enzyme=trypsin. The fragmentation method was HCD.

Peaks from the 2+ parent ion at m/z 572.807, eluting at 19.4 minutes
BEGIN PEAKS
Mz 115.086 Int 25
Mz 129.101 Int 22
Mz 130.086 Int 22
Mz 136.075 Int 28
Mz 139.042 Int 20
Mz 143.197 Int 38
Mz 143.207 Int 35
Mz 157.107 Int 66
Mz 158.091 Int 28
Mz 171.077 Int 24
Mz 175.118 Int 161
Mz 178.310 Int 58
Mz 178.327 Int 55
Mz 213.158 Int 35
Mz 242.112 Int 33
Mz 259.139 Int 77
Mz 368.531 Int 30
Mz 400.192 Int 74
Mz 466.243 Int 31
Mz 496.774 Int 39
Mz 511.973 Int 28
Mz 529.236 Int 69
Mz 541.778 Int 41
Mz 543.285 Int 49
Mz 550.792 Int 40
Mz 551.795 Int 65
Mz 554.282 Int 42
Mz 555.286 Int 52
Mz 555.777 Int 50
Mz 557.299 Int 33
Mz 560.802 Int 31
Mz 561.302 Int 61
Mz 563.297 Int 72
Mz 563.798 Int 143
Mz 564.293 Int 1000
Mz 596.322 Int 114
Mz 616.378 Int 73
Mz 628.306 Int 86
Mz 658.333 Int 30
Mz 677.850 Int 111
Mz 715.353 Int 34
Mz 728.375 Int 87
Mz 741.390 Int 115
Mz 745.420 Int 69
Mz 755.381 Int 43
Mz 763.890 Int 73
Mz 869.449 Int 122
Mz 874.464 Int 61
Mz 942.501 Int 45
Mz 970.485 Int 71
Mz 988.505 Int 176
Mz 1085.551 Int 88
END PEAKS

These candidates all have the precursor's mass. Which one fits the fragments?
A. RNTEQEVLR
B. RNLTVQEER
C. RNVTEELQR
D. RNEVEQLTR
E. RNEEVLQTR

Option E: RNEEVLQTR.

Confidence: near certain
Fragment annotation:
* 564.293 = p-NH3 2+
* 988.505 = y8
* 175.118 = y1
* 563.798 = p-H2O 2+
* 869.449 = b7
* 741.390 = b6
* 628.306 = b5
* 259.139 = y2-NH3
* 400.192 = b3
* 616.378 = y5
* 970.485 = b8
* 529.236 = b4
* 745.420 = y6
* 157.107 = y1-H2O
* 874.464 = y7
* 942.501 = a8
* 213.158 = internal-VL
* 158.091 = y1-NH3